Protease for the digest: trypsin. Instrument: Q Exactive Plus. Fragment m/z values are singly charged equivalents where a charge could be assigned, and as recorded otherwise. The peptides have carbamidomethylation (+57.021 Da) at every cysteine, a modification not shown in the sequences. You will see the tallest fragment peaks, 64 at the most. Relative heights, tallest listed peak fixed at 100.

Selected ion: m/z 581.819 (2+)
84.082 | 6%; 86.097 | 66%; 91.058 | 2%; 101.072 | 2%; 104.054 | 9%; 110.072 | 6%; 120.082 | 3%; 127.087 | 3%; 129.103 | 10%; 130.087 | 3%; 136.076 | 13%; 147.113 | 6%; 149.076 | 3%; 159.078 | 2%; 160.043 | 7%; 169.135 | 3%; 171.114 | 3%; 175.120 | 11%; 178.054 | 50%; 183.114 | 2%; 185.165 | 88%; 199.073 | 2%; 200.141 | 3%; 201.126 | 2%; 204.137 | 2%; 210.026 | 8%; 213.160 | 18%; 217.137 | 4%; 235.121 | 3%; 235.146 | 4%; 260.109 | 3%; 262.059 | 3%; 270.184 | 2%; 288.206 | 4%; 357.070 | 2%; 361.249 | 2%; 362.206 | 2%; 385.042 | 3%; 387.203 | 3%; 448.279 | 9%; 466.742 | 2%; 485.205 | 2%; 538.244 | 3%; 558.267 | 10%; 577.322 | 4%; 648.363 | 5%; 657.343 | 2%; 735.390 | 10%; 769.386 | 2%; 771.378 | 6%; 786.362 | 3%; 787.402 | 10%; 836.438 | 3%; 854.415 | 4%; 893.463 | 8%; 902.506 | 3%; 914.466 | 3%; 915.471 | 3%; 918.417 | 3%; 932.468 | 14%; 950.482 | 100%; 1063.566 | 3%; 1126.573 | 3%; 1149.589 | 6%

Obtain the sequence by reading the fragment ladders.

From precursor m/z 581.819 and charge 2+, the neutral mass comes to 1161.623 Da.

y ladder as read from the C-terminus, with water plus a proton (19.018) as the base:
y1 147.113: +128.095 = K
y3 361.249: +214.136 = tentatively L/I + T, order unknown
y4 448.279: +87.030 = S
y5 577.322: +129.043 = E
y6 648.363: +71.041 = A
y7 735.390: +87.027 = S
y8 836.438: +101.048 = T
y9 893.463: +57.025 = G
y10 950.482: +57.019 = G
y11 1063.566: +113.084 = L/I
Between the last y ion and the whole peptide (MH+): 99.06 = V

Start at 1.007 (a proton) and follow the b series from the N-terminus:
b2 213.160: +212.153 = tentatively L/I + V, order unknown
b3 270.184: +57.024 = G

So far the sequence reads VLGGTSAES{214.136}K, with masses in place of the unread parts. Mass does not tell L from I, so L stands for either.

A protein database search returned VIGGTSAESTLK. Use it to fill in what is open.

214.136 = TL (calculated 214.132)
Its calculated mass is 1161.624 Da, and the precursor gives 1161.623.

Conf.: very strong
Assignments: 84.082 immonium K-NH3, 86.097 immonium L/I, 129.103 y1-H2O, 130.087 y1-NH3, 147.113 y1, 159.078 int GT, 171.114 int IG, 185.165 a2, 213.160 b2, 270.184 b3, 361.249 y3, 448.279 y4, 466.742 y10-H2O++, 577.322 y5, 648.363 y6, 735.390 y7, 836.438 y8, 893.463 y9, 932.468 y10-H2O, 950.482 y10, 1063.566 y11